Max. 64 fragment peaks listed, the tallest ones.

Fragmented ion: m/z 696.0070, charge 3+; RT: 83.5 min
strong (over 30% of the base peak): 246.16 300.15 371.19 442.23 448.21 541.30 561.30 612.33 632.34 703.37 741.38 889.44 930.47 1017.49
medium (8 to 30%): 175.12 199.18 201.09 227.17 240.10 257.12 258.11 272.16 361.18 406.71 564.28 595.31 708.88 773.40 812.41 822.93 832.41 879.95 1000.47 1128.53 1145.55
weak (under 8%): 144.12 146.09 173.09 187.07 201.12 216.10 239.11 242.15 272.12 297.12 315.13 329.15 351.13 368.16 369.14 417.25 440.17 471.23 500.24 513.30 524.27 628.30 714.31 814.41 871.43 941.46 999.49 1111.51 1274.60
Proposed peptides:
* (+57.02)-LEAAVAEAEQQGEAALSDAR, 0.70
* LE(+57.02)AAVAEAEQQGEAALSDAR, 0.05
Localization is not certain.
Ions assigned, assuming the first: 889.44: y(9); 442.23: b(4); 246.16: y(2); 541.30: b(5); 371.19: b(3); 703.37: y(7); 632.34: y(6); 300.15: b(2); 561.30: y(5); 448.21: y(4); 741.38: b(7); 1017.49: y(10); 612.33: b(6); 201.09: int(EA); 272.16: a(2); 240.10: int(EQ-H2O); 832.41: y(8); 812.41: b(8); 258.11: int(EQ); 175.12: y(1); 1000.47: y(10)-NH3; 257.12: int(QQ); 361.18: y(3); 1145.55: y(11); 564.28: y(11)-H2O++; 1128.53: y(11)-NH3; 187.07: int(GE); 329.15: int(AEQ); 272.12: int(EAA); 500.24: y(10)-H2O++; 216.10: y(4)-NH3++; 315.13: int(QGE); 941.46: b(9); 999.49: y(10)-H2O; 814.41: y(8)-H2O; 173.09: int(EA-CO); 242.15: int(AAV); 871.43: y(9)-H2O; 297.12: int(QGE-H2O); 513.30: a(5); 201.12: int(LS); 1274.60: y(12)

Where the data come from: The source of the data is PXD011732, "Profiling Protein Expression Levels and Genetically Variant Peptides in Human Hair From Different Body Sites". Organism of origin: Homo sapiens. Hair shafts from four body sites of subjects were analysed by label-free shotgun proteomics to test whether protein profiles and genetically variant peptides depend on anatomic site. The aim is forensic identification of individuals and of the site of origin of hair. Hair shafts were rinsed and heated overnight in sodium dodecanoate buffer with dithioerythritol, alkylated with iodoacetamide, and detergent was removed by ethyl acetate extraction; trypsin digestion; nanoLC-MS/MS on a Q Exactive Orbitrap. For digestion, trypsin was used. Precursors were fragmented using HCD; instrument: Q Exactive.